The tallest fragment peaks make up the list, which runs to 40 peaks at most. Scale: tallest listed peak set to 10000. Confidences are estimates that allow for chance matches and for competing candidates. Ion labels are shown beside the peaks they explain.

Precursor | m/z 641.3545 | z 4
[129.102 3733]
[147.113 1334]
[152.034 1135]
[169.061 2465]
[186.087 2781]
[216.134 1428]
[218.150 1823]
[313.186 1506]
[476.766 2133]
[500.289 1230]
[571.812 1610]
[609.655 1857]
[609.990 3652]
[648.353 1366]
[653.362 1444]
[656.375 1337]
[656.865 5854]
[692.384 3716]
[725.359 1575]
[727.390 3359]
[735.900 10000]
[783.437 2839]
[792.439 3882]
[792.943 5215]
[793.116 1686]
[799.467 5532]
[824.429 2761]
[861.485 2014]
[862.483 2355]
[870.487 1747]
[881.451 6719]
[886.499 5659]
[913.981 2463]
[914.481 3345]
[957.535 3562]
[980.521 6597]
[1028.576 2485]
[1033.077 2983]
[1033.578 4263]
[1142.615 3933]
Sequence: none found
Observed mass: 2561.389 Da

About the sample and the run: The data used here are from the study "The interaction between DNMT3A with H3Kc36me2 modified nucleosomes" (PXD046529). The sample was obtained from Homo sapiens. Conditions of this sample: material: recombinant DNMT3A1 (1-427) in complex with H3Kc36me2 nucleosomes; treatment: EDC/sulfo-NHS cross-linking; extract: gel bands above DNMT3A1 1-427, tryptic digest. The peptides result from digestion with trypsin. The mass spectrometer was Orbitrap Fusion Lumos.